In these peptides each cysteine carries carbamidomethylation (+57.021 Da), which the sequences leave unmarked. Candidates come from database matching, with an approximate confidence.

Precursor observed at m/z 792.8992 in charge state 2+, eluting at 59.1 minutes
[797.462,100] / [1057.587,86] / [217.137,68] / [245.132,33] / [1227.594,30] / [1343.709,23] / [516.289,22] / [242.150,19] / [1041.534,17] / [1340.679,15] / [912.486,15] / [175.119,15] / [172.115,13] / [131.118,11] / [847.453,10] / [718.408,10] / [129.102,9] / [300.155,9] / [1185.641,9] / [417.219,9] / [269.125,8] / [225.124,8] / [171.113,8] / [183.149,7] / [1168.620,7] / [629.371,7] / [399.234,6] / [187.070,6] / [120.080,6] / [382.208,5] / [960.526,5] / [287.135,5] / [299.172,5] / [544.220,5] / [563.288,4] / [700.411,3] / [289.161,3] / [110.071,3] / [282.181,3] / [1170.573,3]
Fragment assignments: y1 175.119, y2 289.161, y3 417.219, y4 516.289, y5 629.371, y6 700.411, y7 797.462, y7^2 399.234, y8 912.486, y9 1041.534, y10 1170.573, y11 1227.594, y12 1340.679, b2 245.132, a2 217.137, internal LG 171.113, internal GE 187.070, internal PAI 282.181, internal LGE 300.155
Peptide call: MILGEEDPAIVQNR, 90%
Mass error: -8.8 ppm | Intensity explained: 59% | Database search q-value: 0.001 | Precursor neutral mass: 1583.784 Da | Order not shown by the fragments: M1-I2

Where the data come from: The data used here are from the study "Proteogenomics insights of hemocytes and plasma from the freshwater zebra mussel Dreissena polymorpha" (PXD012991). The sample material stems from Dreissena polymorpha. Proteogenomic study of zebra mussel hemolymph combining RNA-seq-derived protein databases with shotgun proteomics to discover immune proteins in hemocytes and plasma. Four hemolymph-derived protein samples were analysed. Protease: trypsin. These spectra were measured on Q Exactive.